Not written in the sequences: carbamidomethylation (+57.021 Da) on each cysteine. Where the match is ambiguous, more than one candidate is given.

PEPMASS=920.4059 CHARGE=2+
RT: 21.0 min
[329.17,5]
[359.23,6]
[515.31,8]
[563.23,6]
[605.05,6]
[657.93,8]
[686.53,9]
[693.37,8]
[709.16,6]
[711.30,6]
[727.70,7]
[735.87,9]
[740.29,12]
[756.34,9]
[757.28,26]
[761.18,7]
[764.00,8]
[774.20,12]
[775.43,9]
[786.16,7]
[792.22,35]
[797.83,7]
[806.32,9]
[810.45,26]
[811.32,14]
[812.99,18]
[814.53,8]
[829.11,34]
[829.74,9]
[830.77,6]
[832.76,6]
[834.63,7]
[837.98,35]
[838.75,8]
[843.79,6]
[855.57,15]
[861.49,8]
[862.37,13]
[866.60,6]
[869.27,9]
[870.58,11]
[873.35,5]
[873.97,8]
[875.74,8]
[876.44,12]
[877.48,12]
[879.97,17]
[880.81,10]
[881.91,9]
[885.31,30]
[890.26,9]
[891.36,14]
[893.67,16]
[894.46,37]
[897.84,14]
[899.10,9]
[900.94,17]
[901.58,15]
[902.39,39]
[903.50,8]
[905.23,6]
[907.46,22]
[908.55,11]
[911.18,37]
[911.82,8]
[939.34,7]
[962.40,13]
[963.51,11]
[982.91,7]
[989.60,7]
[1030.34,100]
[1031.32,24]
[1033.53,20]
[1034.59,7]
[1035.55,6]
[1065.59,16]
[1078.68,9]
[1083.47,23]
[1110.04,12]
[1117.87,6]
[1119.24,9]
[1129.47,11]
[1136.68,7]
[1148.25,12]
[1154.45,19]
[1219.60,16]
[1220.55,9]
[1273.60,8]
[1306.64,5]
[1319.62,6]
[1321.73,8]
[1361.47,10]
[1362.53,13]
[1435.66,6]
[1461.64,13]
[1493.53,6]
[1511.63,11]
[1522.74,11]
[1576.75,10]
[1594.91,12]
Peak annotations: 329.17 y2, 515.31 y3, 693.37 b7-H2O, 711.30 b7, 740.29 y6-NH3, 757.28 y6, 792.22 b8-H2O, 810.45 b8, 811.32 b8 iso1, 911.18 prec-H2O²⁺, 1030.34 y8, 1031.32 y8 iso1, 1083.47 b10, 1129.47 y9, 1154.45 b11, 1273.60 y11, 1461.64 y13, 1493.53 b14-H2O, 1511.63 b14
Best hit: SYQTSGSVCIAGNWYF - confident
Elemental formula: C83H114N20O26S | Precursor mass error: +2.1 ppm | Explained intensity: 30% | Bonds covered: 8 of 15 | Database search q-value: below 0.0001 | Neutral mass: 1838.797 Da

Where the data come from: The sample originates from Eubacterium limosum. Sample conditions: strain: ATCC 8486; genome: CP019962.1; material: cells; treatment: gamma-butyrobetaine as growth substrate; dose: 50 mM; medium: defined anaerobic low salt medium. The proteins were cleaved with trypsin. The instrument used was Orbitrap Fusion. The fragment scans are low resolution (about ±0.5 m/z).